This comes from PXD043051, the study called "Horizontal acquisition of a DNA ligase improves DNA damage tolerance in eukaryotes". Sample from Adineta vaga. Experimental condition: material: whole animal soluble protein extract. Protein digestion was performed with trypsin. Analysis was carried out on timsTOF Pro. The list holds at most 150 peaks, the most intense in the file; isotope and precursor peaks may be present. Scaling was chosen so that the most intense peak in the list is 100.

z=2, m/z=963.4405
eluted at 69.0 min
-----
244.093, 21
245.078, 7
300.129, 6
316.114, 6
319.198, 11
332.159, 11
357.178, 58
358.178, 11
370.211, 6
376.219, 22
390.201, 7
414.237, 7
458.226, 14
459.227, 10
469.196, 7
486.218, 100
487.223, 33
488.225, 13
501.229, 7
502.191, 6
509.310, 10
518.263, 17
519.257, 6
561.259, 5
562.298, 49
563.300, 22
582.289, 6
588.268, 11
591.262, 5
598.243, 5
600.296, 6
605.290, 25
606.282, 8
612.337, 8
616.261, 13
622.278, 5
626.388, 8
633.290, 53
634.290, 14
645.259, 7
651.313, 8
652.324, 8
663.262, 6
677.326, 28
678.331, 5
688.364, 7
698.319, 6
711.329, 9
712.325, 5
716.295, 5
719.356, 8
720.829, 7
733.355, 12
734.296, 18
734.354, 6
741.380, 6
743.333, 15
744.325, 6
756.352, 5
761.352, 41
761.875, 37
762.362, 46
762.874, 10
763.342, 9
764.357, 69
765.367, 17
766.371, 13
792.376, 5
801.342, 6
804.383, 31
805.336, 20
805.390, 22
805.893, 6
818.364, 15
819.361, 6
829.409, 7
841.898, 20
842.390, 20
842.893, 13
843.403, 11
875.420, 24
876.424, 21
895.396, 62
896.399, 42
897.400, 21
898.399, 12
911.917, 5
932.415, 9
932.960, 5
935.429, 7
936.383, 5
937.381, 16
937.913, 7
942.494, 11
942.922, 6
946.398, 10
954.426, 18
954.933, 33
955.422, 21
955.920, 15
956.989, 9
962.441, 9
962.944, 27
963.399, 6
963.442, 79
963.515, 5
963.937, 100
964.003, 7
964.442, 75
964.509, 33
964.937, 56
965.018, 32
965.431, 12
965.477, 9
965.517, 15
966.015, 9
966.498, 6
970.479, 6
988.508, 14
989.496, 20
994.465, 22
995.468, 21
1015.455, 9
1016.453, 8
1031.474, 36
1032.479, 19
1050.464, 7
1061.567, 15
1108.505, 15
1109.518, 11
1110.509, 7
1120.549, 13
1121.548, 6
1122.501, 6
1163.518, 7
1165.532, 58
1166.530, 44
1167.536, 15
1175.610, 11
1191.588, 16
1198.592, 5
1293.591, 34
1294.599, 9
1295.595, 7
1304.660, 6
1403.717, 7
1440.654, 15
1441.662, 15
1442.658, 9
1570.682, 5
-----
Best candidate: [Carbamidomethyl]-DELAFQGNVMSDWGATK [0.25]; alternatively DE[Carbamidomethyl]LAFQGNVMSDWGATK [0.15]; alternatively D[Carbamidomethyl]ELAFQGNVMSDWGATK [0.15]; alternatively something else [0.45]
These differ only in where the modification sits.
Peaks accounted for, taking the likeliest candidate: 300.129 [QGN internal], 319.198 [y3], 376.219 [y4], 458.226 [a4], 486.218 [b4], 487.223 [b4 iso1], 488.225 [b4 iso2], 562.298 [y5], 563.300 [y5 iso1], 605.290 [a5], 633.290 [b5], 634.290 [b5 iso1], 677.326 [y6], 678.331 [y6 iso1], 720.829 [y13(2+)], 733.355 [a6], 734.354 [a6 iso1], 743.333 [b6-18], 744.325 [b6-17], 756.352 [y14(2+)], 761.352 [b6], 764.357 [y7], 765.367 [y7 iso1], 766.371 [y7 iso2], 801.342 [b7-17], 804.383 [y15-17(2+)], 818.364 [b7], 819.361 [b7 iso1], 895.396 [y8], 896.399 [y8 iso1], 897.400 [y8 iso2], 898.399 [y8 iso3], 932.415 [b8], 954.426 [precursor-18(2+)], 954.933 [precursor-17(2+)], 963.442 [precursor(2+)], 963.937 [precursor(2+) iso1], 964.442 [precursor(2+) iso2], 964.937 [precursor(2+) iso3], 994.465 [y9], 995.468 [y9 iso1], 1031.474 [b9], 1032.479 [b9 iso1], 1108.505 [y10], 1109.518 [y10 iso1], 1165.532 [y11], 1166.530 [y11 iso1], 1167.536 [y11 iso2], 1293.591 [y12], 1294.599 [y12 iso1], 1295.595 [y12 iso2], 1440.654 [y13], 1441.662 [y13 iso1], 1442.658 [y13 iso2]